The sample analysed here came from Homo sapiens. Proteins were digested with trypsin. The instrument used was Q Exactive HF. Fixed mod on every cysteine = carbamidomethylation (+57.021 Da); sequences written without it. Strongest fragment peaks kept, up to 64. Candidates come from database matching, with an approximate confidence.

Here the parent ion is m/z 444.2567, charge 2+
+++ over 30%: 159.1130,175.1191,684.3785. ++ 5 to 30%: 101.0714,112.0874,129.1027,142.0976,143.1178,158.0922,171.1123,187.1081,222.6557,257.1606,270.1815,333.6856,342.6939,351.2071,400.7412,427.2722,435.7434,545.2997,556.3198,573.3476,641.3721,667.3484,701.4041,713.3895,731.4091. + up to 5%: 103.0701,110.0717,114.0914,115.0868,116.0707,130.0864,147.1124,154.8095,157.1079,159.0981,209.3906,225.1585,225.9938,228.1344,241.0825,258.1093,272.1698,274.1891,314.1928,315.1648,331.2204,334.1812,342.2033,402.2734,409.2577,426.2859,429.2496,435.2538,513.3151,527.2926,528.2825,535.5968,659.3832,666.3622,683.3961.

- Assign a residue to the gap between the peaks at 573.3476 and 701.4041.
  The distance between the peaks is 128.0565, which fits the residue mass of glutamine (Q), 128.0586.

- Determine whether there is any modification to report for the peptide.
  The answer is no.

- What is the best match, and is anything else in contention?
  SVQELRR (confidence 95%)

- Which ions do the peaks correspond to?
  159.1130 a_2, 175.1191 y_1, 684.3785 y_5-17, 187.1081 b_2, 351.2071 y_5^2, 101.0714 imm. Q, 556.3198 y_4-17, 112.0874 imm. R-17, 701.4041 y_5, 713.3895 b_6, 435.7434 precursor-17^2, 158.0922 y_1-17, 400.7412 y_6^2, 342.6939 y_5-17^2, 573.3476 y_4, 258.1093 internal QE, 435.2538 precursor-18^2, 314.1928 y_2-17, 342.2033 y_5-18^2, 527.2926 internal QELR, 683.3961 y_5-18, 157.1079 y_1-18, 228.1344 internal VQ, 315.1648 b_3, 331.2204 y_2

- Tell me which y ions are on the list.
  y1, y2, y4, y5 and y6.

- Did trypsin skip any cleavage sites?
  1, namely after R6.

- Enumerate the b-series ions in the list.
  b2, b3 and b6.

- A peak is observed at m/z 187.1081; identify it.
  Assignment for m/z 187.1081: b_2, i.e. the first 2 residues (SV), charge 1+.